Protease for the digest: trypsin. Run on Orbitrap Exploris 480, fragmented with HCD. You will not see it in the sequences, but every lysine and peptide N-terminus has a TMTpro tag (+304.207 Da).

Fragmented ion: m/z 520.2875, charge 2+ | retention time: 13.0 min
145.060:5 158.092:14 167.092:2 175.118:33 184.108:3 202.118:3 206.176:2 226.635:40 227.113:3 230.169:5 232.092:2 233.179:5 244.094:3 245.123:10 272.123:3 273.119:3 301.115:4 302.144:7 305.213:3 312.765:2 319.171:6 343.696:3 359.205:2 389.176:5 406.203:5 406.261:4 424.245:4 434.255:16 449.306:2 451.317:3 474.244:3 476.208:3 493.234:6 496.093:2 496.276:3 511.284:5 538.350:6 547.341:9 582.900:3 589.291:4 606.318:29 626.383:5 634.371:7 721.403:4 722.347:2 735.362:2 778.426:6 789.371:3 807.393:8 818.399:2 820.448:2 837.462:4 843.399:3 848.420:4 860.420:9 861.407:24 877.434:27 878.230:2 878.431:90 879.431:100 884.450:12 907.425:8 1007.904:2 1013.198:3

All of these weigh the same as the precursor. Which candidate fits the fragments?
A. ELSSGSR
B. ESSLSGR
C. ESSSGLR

A fits best.

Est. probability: 0.99
Fragment annotation:
175.118 y1 +R
319.171 y3 +GS
406.203 y4 +S
493.234 y5 +S
606.318 y6 +L
434.255 b1 +E
547.341 b2 +L
634.371 b3 +S
721.403 b4 +S
778.426 b5 +G
158.092 y1-NH3
245.123 y2-NH3
302.144 y3-NH3
389.176 y4-NH3
476.208 y5-NH3
589.291 y6-NH3
406.261 a1
511.284 prec-H2O²⁺
232.092 SSG internal
305.213 whole tag